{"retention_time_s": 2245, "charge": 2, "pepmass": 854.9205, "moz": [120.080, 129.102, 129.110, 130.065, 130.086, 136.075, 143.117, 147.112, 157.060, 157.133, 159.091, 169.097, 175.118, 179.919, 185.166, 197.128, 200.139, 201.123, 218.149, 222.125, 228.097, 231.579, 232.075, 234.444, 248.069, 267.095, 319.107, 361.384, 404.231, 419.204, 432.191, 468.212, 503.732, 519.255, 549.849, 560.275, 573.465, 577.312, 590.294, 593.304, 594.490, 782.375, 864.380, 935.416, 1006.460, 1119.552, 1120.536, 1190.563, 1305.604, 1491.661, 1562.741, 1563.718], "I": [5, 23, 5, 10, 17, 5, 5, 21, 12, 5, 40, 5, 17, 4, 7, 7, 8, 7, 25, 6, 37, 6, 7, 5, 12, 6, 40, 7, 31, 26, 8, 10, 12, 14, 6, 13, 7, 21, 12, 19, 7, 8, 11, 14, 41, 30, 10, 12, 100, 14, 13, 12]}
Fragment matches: y1 +K at 147.112, y2 +A at 218.149, y3 +W at 404.231, y4 +D at 519.255, y5 +A at 590.294, b3 +RFD at 419.204, b8 at 864.380, b9 +A at 935.416, b9 2+ at 468.212, b10 +A at 1006.460, b10 2+ at 503.732, b11 +L at 1119.552, b11 2+ at 560.275, b12 +A at 1190.563, b13 +D at 1305.604, b14 +W at 1491.661, b15 +A at 1562.741, y1-H2O at 129.102, y1-NH3 at 130.086, y2-H2O at 200.139, y2-NH3 at 201.123, immonium F at 120.080, immonium W at 159.091
Candidates, best first:
* RFDAGTSEAALADWAK, probability 99%
Modified residues: none | Chemical formula: C75H113N21O25 | Error: +2.8 ppm | Cleavages seen: 9 of 15 | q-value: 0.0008 | Protein's organism: Pseudoramibacter alactolyticus

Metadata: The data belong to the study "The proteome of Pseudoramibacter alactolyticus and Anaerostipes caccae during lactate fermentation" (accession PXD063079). Species listed for the study: Anaerostipes caccae and Pseudoramibacter alactolyticus. Sample details: material: cells; time: mid-exponential phase. Proteolysis was carried out with trypsin. Recorded with HCD fragmentation (instrument: Q Exactive).